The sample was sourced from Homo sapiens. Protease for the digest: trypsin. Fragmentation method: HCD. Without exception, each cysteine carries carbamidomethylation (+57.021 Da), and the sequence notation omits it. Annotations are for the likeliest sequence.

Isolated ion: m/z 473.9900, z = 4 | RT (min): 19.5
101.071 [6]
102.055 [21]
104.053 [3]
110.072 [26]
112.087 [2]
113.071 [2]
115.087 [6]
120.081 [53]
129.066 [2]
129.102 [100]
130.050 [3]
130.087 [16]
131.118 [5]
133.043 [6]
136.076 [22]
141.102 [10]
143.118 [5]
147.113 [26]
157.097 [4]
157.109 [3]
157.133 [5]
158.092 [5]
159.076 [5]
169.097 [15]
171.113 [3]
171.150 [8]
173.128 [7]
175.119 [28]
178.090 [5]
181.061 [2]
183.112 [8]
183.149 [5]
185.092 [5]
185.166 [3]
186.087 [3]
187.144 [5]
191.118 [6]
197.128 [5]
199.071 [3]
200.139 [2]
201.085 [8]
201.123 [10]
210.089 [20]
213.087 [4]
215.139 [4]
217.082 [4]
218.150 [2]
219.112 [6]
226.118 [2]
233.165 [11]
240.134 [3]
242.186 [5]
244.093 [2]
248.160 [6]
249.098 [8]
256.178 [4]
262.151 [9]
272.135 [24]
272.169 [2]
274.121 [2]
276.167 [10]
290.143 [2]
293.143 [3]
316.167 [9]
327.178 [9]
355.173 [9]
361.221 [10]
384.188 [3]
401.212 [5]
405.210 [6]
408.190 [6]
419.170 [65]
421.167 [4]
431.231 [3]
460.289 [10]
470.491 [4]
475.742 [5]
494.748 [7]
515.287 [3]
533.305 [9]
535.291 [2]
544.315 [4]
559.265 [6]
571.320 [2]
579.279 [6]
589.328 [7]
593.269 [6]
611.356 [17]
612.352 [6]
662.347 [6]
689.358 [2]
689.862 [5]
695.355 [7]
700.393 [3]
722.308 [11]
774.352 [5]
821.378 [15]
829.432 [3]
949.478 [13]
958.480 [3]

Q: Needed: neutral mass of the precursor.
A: 1891.931 Da. Working: subtract the proton mass 1.00728 from the m/z, then multiply by 4.

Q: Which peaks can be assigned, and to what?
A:
147.11: y1
248.16: y2
408.19: y3
593.27: y5
722.31: y6
821.38: y7
949.48: y8
689.36: y12++
272.14: b2
419.17: b3
210.09: b3++
129.10: y1-H2O
130.09: y1-NH3
355.17: b3-CH4SO
201.09: b3-H2O++
316.17: int. PAF
460.29: int. AFIK
102.06: immonium E
104.05: immonium M
112.09: immonium R-NH3
120.08: immonium F
133.04: immonium C(cam)

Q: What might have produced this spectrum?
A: RDM[Oxidation]PPAFIKVENACTK
Reliability: 0.99

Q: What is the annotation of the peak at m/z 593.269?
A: For m/z 593.269, the assignment is y5: the last 5 residues (NACTK), charge 1+.

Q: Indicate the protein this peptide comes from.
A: Vinculin (VCL, P18206), residues 72 to 87.

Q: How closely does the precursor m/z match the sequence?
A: We calculate m/z 473.9894, so the error is +1.3 ppm.

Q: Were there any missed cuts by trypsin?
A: The enzyme failed to cut after R1 and K9, giving a count of 2.